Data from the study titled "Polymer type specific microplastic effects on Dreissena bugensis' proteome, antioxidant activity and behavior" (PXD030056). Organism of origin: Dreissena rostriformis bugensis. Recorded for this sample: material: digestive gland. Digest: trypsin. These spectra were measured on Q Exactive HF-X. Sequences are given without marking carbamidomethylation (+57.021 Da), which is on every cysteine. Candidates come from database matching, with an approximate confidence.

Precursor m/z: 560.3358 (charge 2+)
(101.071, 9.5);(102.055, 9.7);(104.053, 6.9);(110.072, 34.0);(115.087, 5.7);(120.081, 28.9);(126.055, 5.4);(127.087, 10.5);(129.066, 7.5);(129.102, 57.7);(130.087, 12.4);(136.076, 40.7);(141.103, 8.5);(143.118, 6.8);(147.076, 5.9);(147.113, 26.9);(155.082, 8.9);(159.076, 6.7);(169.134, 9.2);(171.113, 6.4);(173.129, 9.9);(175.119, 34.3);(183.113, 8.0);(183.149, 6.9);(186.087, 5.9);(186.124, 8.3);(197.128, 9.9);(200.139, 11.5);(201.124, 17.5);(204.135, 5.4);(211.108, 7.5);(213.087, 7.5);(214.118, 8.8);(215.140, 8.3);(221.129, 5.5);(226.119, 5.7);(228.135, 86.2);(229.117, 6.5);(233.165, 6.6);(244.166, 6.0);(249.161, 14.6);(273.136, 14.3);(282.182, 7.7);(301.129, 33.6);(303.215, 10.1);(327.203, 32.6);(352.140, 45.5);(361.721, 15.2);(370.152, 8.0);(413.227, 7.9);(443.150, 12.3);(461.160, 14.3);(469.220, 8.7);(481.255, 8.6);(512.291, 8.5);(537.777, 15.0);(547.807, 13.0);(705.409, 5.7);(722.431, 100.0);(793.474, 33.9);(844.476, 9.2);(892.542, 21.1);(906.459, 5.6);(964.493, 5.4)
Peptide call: INVAPLVTHR (firm)
Elemental formula: C50H86N16O13
Calculated mass: 1118.6560 Da
Mass error: +0.9 ppm
Matched intensity: 40%
Bonds covered: 6 of 9
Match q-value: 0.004
Protein match: Sorbitol dehydrogenase (DPMN_051094, A0A9D4HMZ2)
Residues: 280-289
Observed mass: 1118.657 Da
Order not shown by the fragments: I1-N2, P5-L6, T8-H9
Marked peaks:
110.072 → immonium H
175.119 → y1
200.139 → a2
211.108 → b2-17
228.135 → b2
282.182 → int APL
327.203 → b3
361.721 → y6^2
413.227 → y3
512.291 → y4
705.409 → y6-17
722.431 → y6
793.474 → y7
892.542 → y8